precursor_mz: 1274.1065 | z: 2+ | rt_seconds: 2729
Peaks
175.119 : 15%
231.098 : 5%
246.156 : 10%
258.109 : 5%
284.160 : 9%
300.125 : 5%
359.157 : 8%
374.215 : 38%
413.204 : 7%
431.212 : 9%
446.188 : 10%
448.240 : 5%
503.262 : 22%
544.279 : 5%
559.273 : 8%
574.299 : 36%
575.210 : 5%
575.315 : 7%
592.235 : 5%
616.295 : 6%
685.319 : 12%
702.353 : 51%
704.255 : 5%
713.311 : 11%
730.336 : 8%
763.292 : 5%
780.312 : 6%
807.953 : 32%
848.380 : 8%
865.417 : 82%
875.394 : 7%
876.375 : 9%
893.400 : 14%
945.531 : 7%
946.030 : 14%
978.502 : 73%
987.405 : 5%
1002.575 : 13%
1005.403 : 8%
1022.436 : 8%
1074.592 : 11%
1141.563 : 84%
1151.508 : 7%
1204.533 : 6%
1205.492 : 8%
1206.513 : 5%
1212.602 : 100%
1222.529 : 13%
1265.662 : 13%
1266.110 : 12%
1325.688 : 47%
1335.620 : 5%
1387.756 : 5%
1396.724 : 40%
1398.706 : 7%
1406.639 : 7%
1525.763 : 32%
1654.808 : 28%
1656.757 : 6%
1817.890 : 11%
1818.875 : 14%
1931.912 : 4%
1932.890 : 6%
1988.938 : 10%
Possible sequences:
* ISTEQGNYEEALAYLYQAEGAAR: firm, 99%
Theoretical neutral mass: 2546.1925 Da
Precursor mass error: +2.3 ppm
Matched intensity: 76%
Cleavages seen: 18 of 22
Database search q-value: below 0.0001
Organism: Akkermansia muciniphila
Measured neutral mass: 2546.198 Da
Order not fixed by the main ion series: I1-E4, G20-A21
Fragment assignments: 175.119 is y1; 231.098 is int(TE); 246.156 is y2; 258.109 is int(EQ); 284.160 is b3-H2O; 359.157 is int(TEQ); 374.215 is y4; 413.204 is b4-H2O; 431.212 is b4; 446.188 is int(STEQ); 503.262 is y5; 559.273 is b5; 574.299 is y6; 616.295 is b6; 702.353 is y7; 713.311 is b7-NH3; 730.336 is b7; 865.417 is y8; 875.394 is b8-H2O; 876.375 is b8-NH3; 893.400 is b8; 978.502 is y9; 1022.436 is b9; 1141.563 is y10; 1205.492 is b11-NH3; 1212.602 is y11; 1222.529 is b11; 1325.688 is y12; 1396.724 is y13; 1406.639 is b13; 1525.763 is y14; 1654.808 is y15; 1931.912 is y17; 1988.938 is y18

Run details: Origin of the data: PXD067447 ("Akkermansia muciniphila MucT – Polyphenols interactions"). The sample was sourced from Akkermansia muciniphila ATCC BAA-835. Conditions of this sample: strain: MucT (ATCC BAA-835); material: cells; medium: basal medium; treatment: vehicle control; time: 21 h. Proteins were cut into peptides with trypsin. Instrument: Orbitrap Exploris 480 (fragmentation by HCD).